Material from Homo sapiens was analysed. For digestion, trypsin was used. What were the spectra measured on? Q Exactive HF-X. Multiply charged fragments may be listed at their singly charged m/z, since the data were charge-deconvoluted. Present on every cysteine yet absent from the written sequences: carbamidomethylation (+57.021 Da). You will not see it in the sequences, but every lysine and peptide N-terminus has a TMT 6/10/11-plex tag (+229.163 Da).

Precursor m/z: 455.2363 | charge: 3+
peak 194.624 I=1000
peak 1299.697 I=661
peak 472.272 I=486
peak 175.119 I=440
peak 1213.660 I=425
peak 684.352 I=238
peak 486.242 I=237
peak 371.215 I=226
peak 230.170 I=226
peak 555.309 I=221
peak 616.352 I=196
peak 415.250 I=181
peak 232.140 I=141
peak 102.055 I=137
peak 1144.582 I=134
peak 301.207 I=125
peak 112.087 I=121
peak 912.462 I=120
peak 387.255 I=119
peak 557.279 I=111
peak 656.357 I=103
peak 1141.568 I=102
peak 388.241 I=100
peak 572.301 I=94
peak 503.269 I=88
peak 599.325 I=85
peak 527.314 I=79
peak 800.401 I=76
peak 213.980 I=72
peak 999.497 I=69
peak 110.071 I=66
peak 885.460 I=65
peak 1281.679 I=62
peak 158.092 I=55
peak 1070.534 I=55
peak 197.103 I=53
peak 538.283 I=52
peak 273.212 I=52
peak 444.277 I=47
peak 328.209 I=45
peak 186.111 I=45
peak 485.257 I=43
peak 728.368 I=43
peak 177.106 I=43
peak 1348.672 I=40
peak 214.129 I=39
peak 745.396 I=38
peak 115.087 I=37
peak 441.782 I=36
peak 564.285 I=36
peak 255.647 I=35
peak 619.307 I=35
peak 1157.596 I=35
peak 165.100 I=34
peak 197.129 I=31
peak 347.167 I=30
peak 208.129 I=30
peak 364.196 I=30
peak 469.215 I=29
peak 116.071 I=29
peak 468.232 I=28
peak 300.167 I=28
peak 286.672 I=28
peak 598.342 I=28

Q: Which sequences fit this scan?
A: ANGM[Oxidation]ELDGRR (confidence 99%)

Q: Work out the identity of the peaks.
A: 175.119 is y1, 388.241 is y3, 194.624 is y3²⁺, 503.269 is y4, 616.352 is y5, 745.396 is y6, 301.207 is b1, 415.250 is b2, 472.272 is b3, 619.307 is b4, 158.092 is y1-NH3, 371.215 is y3-NH3, 186.111 is y3-NH3²⁺, 485.257 is y4-H2O, 486.242 is y4-NH3, 598.342 is y5-H2O, 599.325 is y5-NH3, 300.167 is y5-NH3²⁺, 728.368 is y6-NH3, 364.196 is y6-H2O²⁺, 885.460 is y8-CH4SO, 999.497 is y9-CH4SO, 555.309 is b4-CH4SO, 684.352 is b5-CH4SO, 912.462 is b7-CH4SO, 273.212 is a1, 387.255 is a2, 444.277 is a3, 214.129 is int. GR, 102.055 is imm. E, 112.087 is imm. R-NH3, 230.170 is whole tag

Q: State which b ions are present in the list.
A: b1, b2, b3 and b4.

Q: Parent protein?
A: Transformer-2 protein homolog alpha (TRA2A, Q13595), residues 180 to 189 (other genes whose proteins hold it: 1).

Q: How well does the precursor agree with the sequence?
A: The error is -0.5 ppm relative to the theoretical m/z of 455.2365.